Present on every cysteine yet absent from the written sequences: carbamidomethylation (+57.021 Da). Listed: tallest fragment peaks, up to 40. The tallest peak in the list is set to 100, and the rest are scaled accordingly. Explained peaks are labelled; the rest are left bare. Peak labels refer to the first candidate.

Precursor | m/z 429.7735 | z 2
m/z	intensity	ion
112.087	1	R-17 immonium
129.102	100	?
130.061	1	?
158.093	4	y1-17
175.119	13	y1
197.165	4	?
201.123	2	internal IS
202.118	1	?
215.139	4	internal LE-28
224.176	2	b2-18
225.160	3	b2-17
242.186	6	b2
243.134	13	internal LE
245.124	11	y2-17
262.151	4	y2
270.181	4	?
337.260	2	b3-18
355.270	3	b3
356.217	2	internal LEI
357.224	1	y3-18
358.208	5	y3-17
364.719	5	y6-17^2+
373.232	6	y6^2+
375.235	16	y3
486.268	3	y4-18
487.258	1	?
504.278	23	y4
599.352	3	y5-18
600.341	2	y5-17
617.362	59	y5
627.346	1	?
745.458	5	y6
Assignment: LKLEISR
Est. probability: 99%
Chemical formula: C38H71N11O11
Calculated mass: 857.5335 Da
Intensity explained: 64%
Bonds covered: 6 of 6
Stretches of unproven order: none

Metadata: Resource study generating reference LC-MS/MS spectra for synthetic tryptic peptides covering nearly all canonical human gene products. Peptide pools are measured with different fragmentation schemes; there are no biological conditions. Sample details: run type: standard. Precursor fragmentation: HCD. No biological sample was used; the peptides were synthesised.